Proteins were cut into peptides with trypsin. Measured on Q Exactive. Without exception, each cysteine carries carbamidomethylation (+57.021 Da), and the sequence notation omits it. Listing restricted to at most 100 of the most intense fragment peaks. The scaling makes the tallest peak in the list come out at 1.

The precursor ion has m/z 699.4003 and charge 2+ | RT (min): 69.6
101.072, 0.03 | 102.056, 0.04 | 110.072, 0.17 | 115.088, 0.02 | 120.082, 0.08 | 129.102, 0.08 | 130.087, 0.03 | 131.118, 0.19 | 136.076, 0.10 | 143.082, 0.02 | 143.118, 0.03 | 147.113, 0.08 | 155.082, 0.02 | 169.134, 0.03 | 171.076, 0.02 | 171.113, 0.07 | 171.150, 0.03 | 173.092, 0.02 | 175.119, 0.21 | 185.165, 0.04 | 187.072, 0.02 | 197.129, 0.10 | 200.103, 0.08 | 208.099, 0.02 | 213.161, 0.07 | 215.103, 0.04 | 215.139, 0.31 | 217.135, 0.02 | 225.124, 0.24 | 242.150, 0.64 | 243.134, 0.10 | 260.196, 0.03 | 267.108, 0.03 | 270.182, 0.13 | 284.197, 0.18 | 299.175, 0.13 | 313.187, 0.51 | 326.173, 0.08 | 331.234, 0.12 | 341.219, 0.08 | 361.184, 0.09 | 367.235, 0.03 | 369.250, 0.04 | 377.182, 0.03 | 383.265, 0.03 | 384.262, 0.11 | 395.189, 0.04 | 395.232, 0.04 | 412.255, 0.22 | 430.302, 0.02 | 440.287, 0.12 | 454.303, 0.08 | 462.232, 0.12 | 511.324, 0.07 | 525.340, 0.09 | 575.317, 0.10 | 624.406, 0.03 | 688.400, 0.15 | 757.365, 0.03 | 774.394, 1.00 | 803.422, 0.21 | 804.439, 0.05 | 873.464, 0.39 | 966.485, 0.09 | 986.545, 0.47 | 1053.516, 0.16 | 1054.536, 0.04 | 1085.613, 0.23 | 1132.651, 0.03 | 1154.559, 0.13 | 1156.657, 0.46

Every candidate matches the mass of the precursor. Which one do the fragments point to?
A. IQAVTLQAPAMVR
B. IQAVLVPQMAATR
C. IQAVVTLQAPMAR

B, i.e. IQAVLVPQMAATR. Matched b and y fragment ions: 7 for A, 11 for B and 8 for C.

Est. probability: 99%
Matched peaks: 101.072 (immonium Q) | 115.088 (internal AA-CO) | 143.082 (internal AA) | 143.118 (internal AV-CO) | 155.082 (internal AT-H2O) | 169.134 (internal VP-CO) | 171.113 (internal AV) | 173.092 (internal AT) | 175.119 (y1) | 185.165 (internal VL-CO) | 197.129 (internal VP) | 200.103 (internal QA) | 213.161 (internal VL) | 225.124 (b2-NH3) | 242.150 (b2) | 284.197 (internal AVL) | 313.187 (b3) | 383.265 (internal AVLV) | 384.262 (a4) | 395.232 (b4-NH3) | 412.255 (b4) | 525.340 (b5) | 624.406 (b6) | 757.365 (y7-NH3) | 774.394 (y7) | 873.464 (y8) | 986.545 (y9) | 1085.613 (y10) | 1156.657 (y11)